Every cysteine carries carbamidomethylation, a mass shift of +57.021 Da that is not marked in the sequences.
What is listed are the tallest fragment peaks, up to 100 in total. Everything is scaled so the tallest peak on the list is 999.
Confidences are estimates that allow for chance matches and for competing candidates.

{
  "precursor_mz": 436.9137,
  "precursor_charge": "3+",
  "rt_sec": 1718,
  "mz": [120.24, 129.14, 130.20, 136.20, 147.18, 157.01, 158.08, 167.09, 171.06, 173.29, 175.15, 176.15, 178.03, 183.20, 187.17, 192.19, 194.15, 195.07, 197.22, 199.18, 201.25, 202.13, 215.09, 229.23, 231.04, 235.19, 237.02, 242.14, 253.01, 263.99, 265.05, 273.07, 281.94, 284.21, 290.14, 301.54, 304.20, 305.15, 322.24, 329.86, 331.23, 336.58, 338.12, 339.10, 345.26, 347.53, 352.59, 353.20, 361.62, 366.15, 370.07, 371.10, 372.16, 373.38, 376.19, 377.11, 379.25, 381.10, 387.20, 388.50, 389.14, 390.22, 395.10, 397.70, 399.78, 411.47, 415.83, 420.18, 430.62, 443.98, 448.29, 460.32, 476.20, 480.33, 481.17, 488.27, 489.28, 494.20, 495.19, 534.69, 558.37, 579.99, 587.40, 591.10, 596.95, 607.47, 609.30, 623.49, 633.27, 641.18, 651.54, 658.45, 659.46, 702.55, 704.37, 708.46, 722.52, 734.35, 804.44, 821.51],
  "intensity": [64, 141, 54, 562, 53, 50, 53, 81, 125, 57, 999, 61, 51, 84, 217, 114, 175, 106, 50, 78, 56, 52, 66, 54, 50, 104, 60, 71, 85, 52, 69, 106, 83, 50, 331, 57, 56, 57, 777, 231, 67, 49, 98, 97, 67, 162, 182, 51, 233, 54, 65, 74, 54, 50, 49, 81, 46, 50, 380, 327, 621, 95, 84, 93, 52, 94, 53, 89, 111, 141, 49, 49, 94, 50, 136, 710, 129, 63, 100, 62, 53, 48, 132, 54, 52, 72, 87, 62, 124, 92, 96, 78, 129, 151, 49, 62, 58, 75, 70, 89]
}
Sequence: LKHDIDVVVDR
Posterior probability: 99%
Alternative assignments: none
Modified residues: none
Chemical formula: C57H97N17O18
Calculated mass: 1307.7197 Da
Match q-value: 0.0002
Precursor neutral mass: 1307.719 Da
Order not fixed by the main ion series: L1-K2
Fragment annotation: 158.08 -> y1-NH3 | 175.15 -> y1 | 242.14 -> b2 | 290.14 -> y2 | 304.20 -> b5(2+) | 361.62 -> b6(2+) | 379.25 -> b3 | 389.14 -> y3 | 390.22 -> y3 isotope | 411.47 -> b7(2+) | 488.27 -> y4 | 489.28 -> y4 isotope | 494.20 -> b4 | 587.40 -> y5 | 821.51 -> b7

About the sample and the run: The sample was taken from Methylorubrum extorquens PA1. Sample conditions: strain: PA1; material: bacterial cells. Peptides were generated by digestion with trypsin. The instrument was Orbitrap Fusion, and the fragmentation method was HCD. Low-resolution MS/MS; allow 0.5 m/z on fragment masses.